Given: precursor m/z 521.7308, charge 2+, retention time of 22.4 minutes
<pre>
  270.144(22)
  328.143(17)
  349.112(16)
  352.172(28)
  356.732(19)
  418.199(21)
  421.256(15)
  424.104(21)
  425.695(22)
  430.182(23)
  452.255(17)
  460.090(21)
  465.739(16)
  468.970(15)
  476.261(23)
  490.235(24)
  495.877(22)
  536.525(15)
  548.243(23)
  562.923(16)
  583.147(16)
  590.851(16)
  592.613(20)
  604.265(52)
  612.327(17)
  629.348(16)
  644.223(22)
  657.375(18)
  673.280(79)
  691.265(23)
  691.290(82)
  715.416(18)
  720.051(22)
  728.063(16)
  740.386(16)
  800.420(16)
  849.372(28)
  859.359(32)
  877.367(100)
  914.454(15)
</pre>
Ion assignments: 352.172 y2 +WF; 418.199 b4; 604.265 b6 +EG; 691.290 b7 +S; 877.367 b8 +W; 673.280 b7-H2O; 859.359 b8-H2O; 430.182 b8-H2O 2+
Putative peptide: SKDSEGSWF [fairly confident]
Formula: C46H63N11O17; Theoretical neutral mass: 1041.4403 Da; Share of listed intensity explained: 41%; Bond coverage: 4 of 8; Protein match: Protein NipSnap homolog 1 (Nipsnap1, O55125)

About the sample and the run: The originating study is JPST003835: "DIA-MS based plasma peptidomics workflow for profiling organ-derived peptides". Biological source: Mus musculus. Sample details: material: liver; extract: endogenous peptide extract. The spectra come from peptides that were not subjected to protease digestion. Source instrument: timsTOF HT.